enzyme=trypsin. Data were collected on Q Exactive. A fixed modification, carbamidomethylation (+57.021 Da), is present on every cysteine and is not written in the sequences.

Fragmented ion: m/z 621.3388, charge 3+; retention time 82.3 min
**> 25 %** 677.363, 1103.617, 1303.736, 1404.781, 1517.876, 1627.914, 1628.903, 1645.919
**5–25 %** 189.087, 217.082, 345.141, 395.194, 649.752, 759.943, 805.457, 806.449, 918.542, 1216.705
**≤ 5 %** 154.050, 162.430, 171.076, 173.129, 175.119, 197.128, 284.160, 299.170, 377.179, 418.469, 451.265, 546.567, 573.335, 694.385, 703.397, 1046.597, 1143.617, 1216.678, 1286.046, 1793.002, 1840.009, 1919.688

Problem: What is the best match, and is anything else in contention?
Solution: SEQLTSIGQIKPELYR 99%

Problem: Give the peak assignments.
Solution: 175.119 = y1 +R; 451.265 = y3 +LY; 677.363 = y5 +PE; 805.457 = y6 +K; 918.542 = y7 +I; 1046.597 = y8 +Q; 1103.617 = y9 +G; 1216.705 = y10 +I; 1303.736 = y11 +S; 1404.781 = y12 +T; 1517.876 = y13 +L; 1645.919 = y14 +Q; 217.082 = b2 +SE; 345.141 = b3 +Q; 694.385 = y12-NH3^2+; 1627.914 = y14-H2O; 1628.903 = y14-NH3; 189.087 = a2; 299.170 = IGQ internal

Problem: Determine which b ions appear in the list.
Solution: b2 and b3.

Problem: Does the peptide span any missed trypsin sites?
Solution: No missed cleavages.

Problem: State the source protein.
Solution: Synaptotagmin-C-like (LOC113047037, A0A6P6JYB7, Carassius auratus), residues 240 to 255; it is shared, with other genes numbering 1.

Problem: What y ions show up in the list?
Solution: y1, y3, y5, y6, y7, y8, y9, y10, y11, y12, y13 and y14.